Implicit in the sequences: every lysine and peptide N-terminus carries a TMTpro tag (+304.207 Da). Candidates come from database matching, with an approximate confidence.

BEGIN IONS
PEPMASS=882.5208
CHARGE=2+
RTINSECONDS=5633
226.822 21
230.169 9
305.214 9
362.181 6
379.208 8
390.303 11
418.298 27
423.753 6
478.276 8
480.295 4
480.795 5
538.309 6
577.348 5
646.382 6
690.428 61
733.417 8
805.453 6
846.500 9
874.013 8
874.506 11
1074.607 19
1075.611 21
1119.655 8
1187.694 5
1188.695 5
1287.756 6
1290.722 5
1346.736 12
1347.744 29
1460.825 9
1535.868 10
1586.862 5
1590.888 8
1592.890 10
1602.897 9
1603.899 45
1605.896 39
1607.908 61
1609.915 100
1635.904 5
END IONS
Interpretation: LGGNSLLDLVVFGR, probability 0.99
Molecular formula: C74[13C]7H135N19[15N]2O22 | Theoretical neutral mass: 1763.0266 Da | Mass error: +0.2 ppm | Residues the ladder does not order: G2-N4, F12-R14
Labelled peaks:
tag ion	305.21
y3-NH3	362.18
y3	379.21
a1	390.30
b1	418.30
y4	478.28
y5	577.35
b4	646.38
y6	690.43
b5	733.42
y7	805.45
b6	846.50
precursor-NH3++	874.01
b8	1074.61
b8 isotope	1075.61
b9	1187.69
b9 isotope	1188.70
y13	1346.74

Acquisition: Proteins were proteolysed with trypsin. Note that the instrument was Orbitrap Fusion Lumos.